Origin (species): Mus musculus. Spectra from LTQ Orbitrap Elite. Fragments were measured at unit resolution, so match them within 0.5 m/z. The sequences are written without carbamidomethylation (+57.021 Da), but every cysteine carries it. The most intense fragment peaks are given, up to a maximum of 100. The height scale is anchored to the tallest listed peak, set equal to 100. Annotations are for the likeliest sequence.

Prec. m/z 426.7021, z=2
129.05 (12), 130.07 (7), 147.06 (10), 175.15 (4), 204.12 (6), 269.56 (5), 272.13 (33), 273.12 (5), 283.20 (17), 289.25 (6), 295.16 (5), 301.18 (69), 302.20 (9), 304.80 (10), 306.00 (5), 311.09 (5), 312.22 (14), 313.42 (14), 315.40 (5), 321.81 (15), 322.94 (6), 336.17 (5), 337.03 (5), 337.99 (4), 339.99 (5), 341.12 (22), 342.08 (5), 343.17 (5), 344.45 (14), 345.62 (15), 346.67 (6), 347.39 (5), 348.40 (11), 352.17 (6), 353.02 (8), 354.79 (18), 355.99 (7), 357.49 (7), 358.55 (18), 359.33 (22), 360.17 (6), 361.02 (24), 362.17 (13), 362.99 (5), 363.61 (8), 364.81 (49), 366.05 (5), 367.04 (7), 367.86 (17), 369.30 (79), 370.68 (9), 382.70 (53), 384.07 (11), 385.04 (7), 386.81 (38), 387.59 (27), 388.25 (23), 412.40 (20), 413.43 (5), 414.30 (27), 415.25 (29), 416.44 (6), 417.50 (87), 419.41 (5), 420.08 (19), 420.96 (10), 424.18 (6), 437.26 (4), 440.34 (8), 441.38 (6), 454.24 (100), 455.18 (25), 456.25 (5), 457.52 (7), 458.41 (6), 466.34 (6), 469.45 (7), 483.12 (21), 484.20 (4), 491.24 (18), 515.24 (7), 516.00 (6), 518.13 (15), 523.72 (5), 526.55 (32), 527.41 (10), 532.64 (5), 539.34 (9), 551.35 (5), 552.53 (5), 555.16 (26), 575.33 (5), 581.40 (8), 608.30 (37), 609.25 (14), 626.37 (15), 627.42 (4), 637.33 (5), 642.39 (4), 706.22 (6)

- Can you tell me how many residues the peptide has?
  7 residues in total.

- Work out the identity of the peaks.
  a1 or y1-18 129.05; y1 147.06; y2 204.12; b2 272.13; y3-18 283.20; y3 301.18; b3-98 341.12; y4 414.30; prec-18(2+) 417.50; b4-98 454.24; b4-98+i 455.18; b5-98 551.35; y5 581.40; b6-98 608.30; b6-98+i 609.25; b6 706.22

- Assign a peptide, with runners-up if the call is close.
    RDS(+79.97)LPGK 99%

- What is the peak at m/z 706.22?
  The peak at m/z 706.22 is the ion b6, which here means the first 6 residues (RDSLPG), charge 1+.